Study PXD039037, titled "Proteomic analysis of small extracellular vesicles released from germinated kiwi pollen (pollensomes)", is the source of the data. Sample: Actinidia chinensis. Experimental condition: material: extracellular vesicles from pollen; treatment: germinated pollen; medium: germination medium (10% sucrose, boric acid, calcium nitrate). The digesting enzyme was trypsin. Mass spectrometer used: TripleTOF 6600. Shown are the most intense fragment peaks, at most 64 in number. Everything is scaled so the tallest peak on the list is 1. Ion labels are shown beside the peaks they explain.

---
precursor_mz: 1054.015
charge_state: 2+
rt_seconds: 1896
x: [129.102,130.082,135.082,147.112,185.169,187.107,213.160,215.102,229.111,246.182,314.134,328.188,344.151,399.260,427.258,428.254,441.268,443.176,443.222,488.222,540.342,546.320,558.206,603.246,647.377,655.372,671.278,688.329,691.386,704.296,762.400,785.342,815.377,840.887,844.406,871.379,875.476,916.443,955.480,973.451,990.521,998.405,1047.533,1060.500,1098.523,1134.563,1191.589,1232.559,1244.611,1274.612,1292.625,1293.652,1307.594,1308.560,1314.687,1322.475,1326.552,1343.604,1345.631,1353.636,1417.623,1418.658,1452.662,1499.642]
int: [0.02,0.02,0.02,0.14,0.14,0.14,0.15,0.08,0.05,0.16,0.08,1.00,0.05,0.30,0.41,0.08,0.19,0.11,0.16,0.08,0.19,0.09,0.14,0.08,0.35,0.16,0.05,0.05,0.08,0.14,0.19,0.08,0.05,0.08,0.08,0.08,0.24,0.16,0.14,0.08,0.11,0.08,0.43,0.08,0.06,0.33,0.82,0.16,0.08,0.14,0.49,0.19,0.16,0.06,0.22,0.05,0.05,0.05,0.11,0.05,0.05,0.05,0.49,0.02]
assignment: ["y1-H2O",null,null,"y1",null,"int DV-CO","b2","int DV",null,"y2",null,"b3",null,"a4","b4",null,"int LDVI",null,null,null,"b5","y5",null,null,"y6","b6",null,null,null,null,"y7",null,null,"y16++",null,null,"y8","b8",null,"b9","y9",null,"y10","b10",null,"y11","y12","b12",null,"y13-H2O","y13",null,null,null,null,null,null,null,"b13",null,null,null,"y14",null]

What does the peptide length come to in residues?
The peptide has 20 residues.

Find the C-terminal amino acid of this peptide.
Lysine, symbol K.

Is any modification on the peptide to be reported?
Yes, the peptide has carbamidomethylation on C7.

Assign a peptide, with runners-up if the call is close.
{"VLDVIDC[+57.0215]TGSGDIDTSNVVK": "99%"}

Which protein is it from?
Tripeptidyl-peptidase 2 (CEY00_Acc28065, A0A2R6PM79), residues 128 to 147 (not unique: other genes encoding it, 1).

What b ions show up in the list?
b2, b3, b4, b5, b6, b8, b9, b10, b12 and b13.

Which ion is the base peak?
mz=328.188; ion=b3; description=the first 3 residues (VLD), charge 1+

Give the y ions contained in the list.
y1, y2, y5, y6, y7, y8, y9, y10, y11, y12, y13, y14 and y16.